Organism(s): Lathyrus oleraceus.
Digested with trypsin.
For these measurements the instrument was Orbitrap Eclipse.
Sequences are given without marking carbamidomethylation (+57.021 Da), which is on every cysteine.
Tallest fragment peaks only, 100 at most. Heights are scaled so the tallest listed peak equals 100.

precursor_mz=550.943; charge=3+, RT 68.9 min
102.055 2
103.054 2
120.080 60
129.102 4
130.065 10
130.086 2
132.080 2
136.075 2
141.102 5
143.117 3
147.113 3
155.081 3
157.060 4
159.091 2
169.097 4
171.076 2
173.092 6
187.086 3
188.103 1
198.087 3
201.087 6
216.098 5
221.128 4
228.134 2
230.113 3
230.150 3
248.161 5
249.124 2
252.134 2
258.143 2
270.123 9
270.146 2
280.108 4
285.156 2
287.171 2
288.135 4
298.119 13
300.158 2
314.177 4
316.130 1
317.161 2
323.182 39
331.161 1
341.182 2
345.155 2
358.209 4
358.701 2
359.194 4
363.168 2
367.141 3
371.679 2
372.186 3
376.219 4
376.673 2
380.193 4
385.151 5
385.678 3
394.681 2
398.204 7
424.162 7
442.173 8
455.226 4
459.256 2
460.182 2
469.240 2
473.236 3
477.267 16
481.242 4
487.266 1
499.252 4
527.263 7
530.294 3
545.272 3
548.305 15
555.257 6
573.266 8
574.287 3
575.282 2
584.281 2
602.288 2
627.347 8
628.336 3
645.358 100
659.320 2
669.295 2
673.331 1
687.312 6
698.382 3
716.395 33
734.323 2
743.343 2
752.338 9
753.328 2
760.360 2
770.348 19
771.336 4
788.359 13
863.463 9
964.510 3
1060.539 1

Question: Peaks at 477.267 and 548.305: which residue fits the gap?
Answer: The gap is 71.038, which matches alanine (A), residue mass 71.037.

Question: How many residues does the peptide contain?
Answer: Residue count: 15.

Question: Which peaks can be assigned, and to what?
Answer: 102.055: a1 | 120.080: imm(F) | 129.102: y1-H2O | 130.086: y1-NH3 | 141.102: AP-CO internal | 147.113: y1 | 155.081: AT-H2O internal | 159.091: imm(W) | 169.097: AP internal | 173.092: AT internal | 188.103: NT-CO internal | 198.087: NT-H2O internal | 216.098: NT internal | 221.128: TF-CO internal | 228.134: IN internal | 230.113: TQ internal | 230.150: y2-H2O | 248.161: y2 | 249.124: TF internal | 252.134: PAT-H2O internal | 258.143: SGI internal | 270.146: PAT internal | 285.156: GIN internal | 288.135: a2 | 298.119: b2-H2O | 314.177: y6-H2O²⁺ | 316.130: b2 | 323.182: y6²⁺ | 331.161: TQT internal | 341.182: APAT internal | 345.155: NTF-H2O internal | 358.209: y3-H2O | 358.701: y7²⁺ | 359.194: y3-NH3 | 363.168: NTF internal | 372.186: SGIN internal | 376.219: y3 | 385.151: b3-H2O | 398.204: PATQ internal | 442.173: b4-H2O | 459.256: y4-H2O | 460.182: b4 | 477.267: y4 | 499.252: PATQT internal | 530.294: y5-H2O | 545.272: precursor-NH3³⁺ | 548.305: y5 | 555.257: b5-H2O | 573.266: b5 | 627.347: y6-H2O | 628.336: y6-NH3 | 645.358: y6 | 659.320: a6 | 669.295: b6-H2O | 687.312: b6 | 698.382: y7-H2O | 716.395: y7 | 760.360: a7 | 770.348: b7-H2O | 771.336: b7-NH3 | 788.359: b7 | 863.463: y8 | 964.510: y9 | 1060.539: y10-H2O

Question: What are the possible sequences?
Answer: EWSGINTFAPATQTK
Estimated probability: 99%

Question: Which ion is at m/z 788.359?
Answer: The ion observed at m/z 788.359 is b7. It represents the first 7 residues (EWSGINT), charge 1+.